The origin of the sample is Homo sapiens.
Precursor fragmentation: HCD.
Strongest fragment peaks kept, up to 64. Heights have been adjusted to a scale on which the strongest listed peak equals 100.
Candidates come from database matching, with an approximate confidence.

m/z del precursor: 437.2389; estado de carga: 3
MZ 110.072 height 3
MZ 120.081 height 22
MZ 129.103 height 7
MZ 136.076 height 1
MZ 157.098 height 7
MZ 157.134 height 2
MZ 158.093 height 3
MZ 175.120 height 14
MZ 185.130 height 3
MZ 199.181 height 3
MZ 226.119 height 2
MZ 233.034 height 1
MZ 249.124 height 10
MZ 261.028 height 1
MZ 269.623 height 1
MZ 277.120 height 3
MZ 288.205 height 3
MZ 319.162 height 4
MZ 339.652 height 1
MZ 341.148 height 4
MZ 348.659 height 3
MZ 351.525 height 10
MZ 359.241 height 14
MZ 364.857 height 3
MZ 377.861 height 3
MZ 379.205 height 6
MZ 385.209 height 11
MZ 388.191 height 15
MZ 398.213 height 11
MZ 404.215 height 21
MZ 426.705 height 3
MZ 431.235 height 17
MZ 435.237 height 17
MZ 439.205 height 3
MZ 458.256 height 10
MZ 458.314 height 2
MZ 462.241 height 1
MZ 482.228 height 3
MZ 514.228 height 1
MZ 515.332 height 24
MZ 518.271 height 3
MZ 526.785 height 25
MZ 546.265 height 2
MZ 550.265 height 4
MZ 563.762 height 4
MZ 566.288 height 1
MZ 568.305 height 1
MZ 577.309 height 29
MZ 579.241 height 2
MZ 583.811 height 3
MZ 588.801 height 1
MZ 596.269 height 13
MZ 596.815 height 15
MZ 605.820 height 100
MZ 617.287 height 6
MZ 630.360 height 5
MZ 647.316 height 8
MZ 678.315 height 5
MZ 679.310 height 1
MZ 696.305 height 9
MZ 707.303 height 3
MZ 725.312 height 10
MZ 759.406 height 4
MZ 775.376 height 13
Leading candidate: VGTHREDGVALR, 0.99
Modifications: none
Monoisotopic mass: 1308.6898 Da
Matched intensity: 62%
Species: Homo sapiens
Measured neutral mass: 1308.695 Da
Peak labels:
| m/z | ion |
|---|---|
| 605.820 | y(11)²⁺ |
| 577.309 | y(10)²⁺ |
| 526.785 | y(9)²⁺ |
| 515.332 | y(5) |
| 404.215 | y(11)³⁺ |
| 431.235 | prec-H2O³⁺ |
| 596.815 | y(11)-H2O²⁺ |
| 175.120 | y(1) |
| 359.241 | y(3) |
| 385.209 | y(10)³⁺ |
| 458.256 | y(8)²⁺ |
| 351.525 | y(9)³⁺ |
| 157.098 | b(2) |
| 129.103 | a(2) |
| 630.360 | y(6) |
| 759.406 | y(7) |
| 110.072 | Imm-H |
| 288.205 | y(2) |
| 518.271 | y(9)-NH3²⁺ |
| 426.705 | b(8)²⁺ |
| 158.093 | y(1)-NH3 |
| 185.130 | int. AL |
| 157.134 | int. AL-CO |
| 458.314 | y(4) |